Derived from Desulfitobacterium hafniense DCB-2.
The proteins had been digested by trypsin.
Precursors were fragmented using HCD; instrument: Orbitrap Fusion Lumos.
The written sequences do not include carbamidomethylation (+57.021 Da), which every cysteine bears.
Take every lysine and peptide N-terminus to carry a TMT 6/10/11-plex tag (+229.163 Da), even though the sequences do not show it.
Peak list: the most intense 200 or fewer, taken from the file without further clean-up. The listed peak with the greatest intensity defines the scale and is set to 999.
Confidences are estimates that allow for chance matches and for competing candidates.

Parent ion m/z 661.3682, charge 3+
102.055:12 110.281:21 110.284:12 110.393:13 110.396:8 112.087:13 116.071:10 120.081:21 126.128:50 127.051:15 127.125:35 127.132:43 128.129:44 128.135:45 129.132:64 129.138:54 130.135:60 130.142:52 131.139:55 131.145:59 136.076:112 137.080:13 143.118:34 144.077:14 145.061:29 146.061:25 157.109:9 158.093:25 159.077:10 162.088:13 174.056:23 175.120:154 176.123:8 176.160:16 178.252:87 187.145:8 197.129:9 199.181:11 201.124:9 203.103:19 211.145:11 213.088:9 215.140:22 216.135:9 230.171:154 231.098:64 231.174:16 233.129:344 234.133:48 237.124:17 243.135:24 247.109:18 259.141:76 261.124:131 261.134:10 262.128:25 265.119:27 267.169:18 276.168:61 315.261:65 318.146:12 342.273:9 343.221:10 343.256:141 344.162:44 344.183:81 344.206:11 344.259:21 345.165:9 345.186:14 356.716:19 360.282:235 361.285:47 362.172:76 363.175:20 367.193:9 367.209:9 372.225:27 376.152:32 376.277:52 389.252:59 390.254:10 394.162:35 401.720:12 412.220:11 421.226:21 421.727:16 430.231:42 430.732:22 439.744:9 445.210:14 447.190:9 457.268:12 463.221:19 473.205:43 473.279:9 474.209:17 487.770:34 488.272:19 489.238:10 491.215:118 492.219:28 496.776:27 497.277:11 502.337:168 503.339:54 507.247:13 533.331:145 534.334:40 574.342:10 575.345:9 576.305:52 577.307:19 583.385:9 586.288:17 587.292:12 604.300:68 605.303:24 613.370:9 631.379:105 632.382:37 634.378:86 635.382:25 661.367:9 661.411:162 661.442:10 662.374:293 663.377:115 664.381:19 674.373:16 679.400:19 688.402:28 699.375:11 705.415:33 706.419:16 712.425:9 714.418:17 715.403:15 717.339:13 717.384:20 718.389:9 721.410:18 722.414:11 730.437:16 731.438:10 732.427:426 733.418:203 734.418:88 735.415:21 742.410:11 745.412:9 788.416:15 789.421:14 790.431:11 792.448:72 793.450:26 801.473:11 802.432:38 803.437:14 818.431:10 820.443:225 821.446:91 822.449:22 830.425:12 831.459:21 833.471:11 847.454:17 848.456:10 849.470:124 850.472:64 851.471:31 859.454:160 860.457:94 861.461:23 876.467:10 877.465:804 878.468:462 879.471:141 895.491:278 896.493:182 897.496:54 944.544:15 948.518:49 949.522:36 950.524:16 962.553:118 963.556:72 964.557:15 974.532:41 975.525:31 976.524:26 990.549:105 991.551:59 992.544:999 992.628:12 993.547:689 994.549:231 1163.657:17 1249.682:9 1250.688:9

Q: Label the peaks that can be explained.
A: 175.120 = y1; 276.168 = y2; 389.252 = y3; 502.337 = y4; 631.379 = y5; 732.427 = y6; 895.491 = y7; 992.544 = y8; 496.776 = y8 2+; 1249.682 = y11; 343.256 = b1; 533.331 = b2; 733.418 = b4; 820.443 = b5; 877.465 = b6; 990.549 = b7; 157.109 = y1-H2O; 158.093 = y1-NH3; 259.141 = y2-NH3; 372.225 = y3-NH3; 613.370 = y5-H2O; 714.418 = y6-H2O; 974.532 = y8-H2O; 487.770 = y8-H2O 2+; 715.403 = b4-H2O; 802.432 = b5-H2O; 859.454 = b6-H2O; 315.261 = a1; 634.378 = a3; 705.415 = a4; 792.448 = a5; 849.470 = a6; 962.553 = a7; 661.367 = precursor 3+; 991.551 = precursor 2+; 127.051 = internal SG-H2O; 145.061 = internal SG; 159.077 = internal AS; 187.145 = internal IT-CO; 197.129 = internal IT-H2O; 203.103 = internal TE-CO; 211.145 = internal IP; 213.088 = internal TE-H2O; 215.140 = internal IT; 231.098 = internal TE; 233.129 = internal PY-CO; 237.124 = internal YT-CO; 243.135 = internal EL; 247.109 = internal YT-H2O; 261.124 = internal PY; 265.119 = internal YT; 344.162 = internal PYT-H2O; 344.183 = internal TEL; 362.172 = internal PYT; 376.152 = internal YTE-H2O; 394.162 = internal YTE; 457.268 = internal TELI; 491.215 = internal PYTE; 507.247 = internal YTEL; 604.300 = internal PYTEL; 717.384 = internal PYTELI; 102.055 = immonium E; 112.087 = immonium R-NH3; 136.076 = immonium Y; 230.171 = intact tag; 126.128 = reporter ion; 127.125 = reporter ion; 127.132 = reporter ion; 128.129 = reporter ion; 128.135 = reporter ion; 129.132 = reporter ion; 129.138 = reporter ion; 130.135 = reporter ion; 130.142 = reporter ion; 131.139 = reporter ion; 131.145 = reporter ion; 137.080 = immonium Y M+1; 176.123 = y1 M+1; 231.174 = intact tag M+1; 234.133 = internal PY-CO M+1; 262.128 = internal PY M+1; 363.175 = internal PYT M+1; 390.254 = y3 M+1; 488.272 = y8-H2O 2+ M+1; 492.219 = internal PYTE M+1; 497.277 = y8 2+ M+1; 503.339 = y4 M+1; 534.334 = b2 M+1; 605.303 = internal PYTEL M+1; 632.382 = y5 M+1; 635.382 = a3 M+1; 706.419 = a4 M+1; 718.389 = internal PYTELI M+1; 734.418 = b4 M+1; 735.415 = b4 M+2; 793.450 = a5 M+1; 803.437 = b5-H2O M+1; 821.446 = b5 M+1; 822.449 = b5 M+2; 850.472 = a6 M+1; 851.471 = a6 M+2; 860.457 = b6-H2O M+1; 861.461 = b6-H2O M+2; 878.468 = b6 M+1; 879.471 = b6 M+2; 896.493 = y7 M+1; 897.496 = y7 M+2; 963.556 = a7 M+1; 964.557 = a7 M+2; 993.547 = y8 M+1; 994.549 = y8 M+2; 1250.688 = y11 M+1

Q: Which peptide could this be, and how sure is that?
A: LW[Trp->Kynurenin]EASGIPYTELITR
Estimated probability: 90%

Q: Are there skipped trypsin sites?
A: There are none.

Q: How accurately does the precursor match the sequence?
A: The calculated m/z equals 661.3647; accordingly, the error equals +5.3 ppm.

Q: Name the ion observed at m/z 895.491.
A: The ion at m/z 895.491 is y7, corresponding to the last 7 residues (YTELITR), charge 1+.

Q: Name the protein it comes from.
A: D-alanine--D-alanine ligase (ddl, B8FWD5), residues 328 to 342.